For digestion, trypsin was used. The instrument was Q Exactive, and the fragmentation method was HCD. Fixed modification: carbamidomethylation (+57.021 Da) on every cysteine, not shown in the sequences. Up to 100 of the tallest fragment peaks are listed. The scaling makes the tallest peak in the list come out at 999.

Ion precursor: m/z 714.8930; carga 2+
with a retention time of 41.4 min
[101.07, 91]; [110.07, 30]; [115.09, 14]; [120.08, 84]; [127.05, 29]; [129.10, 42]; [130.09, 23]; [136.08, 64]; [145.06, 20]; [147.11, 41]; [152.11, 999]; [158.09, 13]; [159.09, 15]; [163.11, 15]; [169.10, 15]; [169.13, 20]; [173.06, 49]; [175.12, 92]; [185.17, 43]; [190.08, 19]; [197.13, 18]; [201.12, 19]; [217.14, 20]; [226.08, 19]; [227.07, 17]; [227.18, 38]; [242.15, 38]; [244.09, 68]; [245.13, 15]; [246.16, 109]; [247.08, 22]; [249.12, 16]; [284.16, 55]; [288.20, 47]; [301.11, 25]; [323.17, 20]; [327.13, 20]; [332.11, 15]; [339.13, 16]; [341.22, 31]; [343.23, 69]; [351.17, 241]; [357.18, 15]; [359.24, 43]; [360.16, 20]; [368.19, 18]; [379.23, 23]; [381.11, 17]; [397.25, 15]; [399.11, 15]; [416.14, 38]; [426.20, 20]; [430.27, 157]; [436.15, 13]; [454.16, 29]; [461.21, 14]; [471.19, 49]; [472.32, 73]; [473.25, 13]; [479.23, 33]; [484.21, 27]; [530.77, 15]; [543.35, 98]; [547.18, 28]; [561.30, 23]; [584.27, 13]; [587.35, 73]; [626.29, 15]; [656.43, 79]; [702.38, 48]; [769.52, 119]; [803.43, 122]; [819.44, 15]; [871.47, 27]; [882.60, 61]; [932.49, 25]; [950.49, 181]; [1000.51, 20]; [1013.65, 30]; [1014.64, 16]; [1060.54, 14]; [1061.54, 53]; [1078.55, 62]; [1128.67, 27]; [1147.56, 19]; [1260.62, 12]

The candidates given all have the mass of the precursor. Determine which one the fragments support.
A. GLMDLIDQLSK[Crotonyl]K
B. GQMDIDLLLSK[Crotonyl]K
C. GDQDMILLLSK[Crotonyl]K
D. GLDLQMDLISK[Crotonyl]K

C
Matched fragment ions of the b and y series: 4 for A, 6 for B, 13 for C and 5 for D.

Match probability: 99%
Marked peaks:
- 101.07: immonium Q
- 129.10: y1-H2O
- 130.09: y1-NH3
- 145.06: a2
- 147.11: y1
- 173.06: b2
- 301.11: b3
- 343.23: y2
- 399.11: b4-NH3
- 416.14: b4
- 430.27: y3
- 543.35: y4
- 547.18: b5
- 656.43: y5
- 769.52: y6
- 882.60: y7
- 1013.65: y8
- 1128.67: y9